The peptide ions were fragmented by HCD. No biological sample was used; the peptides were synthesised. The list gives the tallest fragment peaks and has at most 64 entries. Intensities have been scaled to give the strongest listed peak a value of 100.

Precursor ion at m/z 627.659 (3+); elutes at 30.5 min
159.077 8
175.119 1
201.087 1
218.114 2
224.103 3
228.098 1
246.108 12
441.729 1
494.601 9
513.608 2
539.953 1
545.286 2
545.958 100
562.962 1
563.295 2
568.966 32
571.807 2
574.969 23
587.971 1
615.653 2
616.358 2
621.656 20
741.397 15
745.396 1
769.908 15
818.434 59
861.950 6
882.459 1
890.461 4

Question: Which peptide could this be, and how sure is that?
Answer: TGSPGPELLFHEGQQKR [99%]

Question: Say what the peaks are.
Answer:
m/z 159.077: b2
m/z 175.119: y1
m/z 218.114: a3
m/z 228.098: b3-H2O
m/z 246.108: b3
m/z 441.729: y7++
m/z 545.958: y14+++
m/z 563.295: y9-NH3++
m/z 571.807: y9++
m/z 574.969: y15+++
m/z 616.358: y5
m/z 621.656: p-H2O+++
m/z 741.397: y12++
m/z 745.396: y6
m/z 769.908: y13++
m/z 818.434: y14++
m/z 861.950: y15++
m/z 882.459: y7
m/z 890.461: y16++